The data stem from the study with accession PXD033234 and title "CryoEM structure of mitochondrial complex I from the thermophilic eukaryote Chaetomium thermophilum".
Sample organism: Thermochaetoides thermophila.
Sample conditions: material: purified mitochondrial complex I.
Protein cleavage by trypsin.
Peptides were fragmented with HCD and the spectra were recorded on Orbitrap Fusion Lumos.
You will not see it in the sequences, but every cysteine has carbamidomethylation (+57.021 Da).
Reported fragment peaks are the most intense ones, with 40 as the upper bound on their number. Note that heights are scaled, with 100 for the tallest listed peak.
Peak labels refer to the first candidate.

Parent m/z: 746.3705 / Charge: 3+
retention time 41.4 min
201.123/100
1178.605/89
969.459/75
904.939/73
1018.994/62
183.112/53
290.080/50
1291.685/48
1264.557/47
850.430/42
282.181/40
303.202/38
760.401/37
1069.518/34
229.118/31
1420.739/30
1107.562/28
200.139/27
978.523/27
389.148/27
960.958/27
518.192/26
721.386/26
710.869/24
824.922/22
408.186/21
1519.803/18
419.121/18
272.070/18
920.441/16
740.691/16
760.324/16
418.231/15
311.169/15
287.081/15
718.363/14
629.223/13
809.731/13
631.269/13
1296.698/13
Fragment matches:
- y3 +GVK, 303.202
- y4 +D, 418.231
- y7 +GFV, 721.386
- y8 +E, 850.430
- y9 +K, 978.523
- y10 +E, 1107.562
- y11 +A, 1178.605
- y12 +I, 1291.685
- y13 +E, 1420.739
- y13^2+, 710.869
- y14 +V, 1519.803
- y14^2+, 760.401
- y15^2+ +E, 824.922
- y16^2+ +C, 904.939
- y17^2+ +E, 969.459
- y18^2+ +V, 1018.994
- y19^2+ +T, 1069.518
- b2 +VT, 201.123
- b2-H2O, 183.112
- b3-H2O, 282.181
- p-NH3^3+, 740.691
- internal VE, 229.118
- internal EC-H2O, 272.070
- internal EC, 290.080
- internal VEC, 389.148
- internal ECE, 419.121
- internal VECE, 518.192
First choice: VTVECEVEIAEKEGFVDGVK (99%)
Theoretical neutral mass: 2236.0933 Da; Precursor error: -1.6 ppm; Share of listed intensity explained: 81%; Bonds covered: 15 of 19; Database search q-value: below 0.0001; Precursor neutral mass: 2236.090 Da; Stretches of unproven order: G14-V16, G18-K20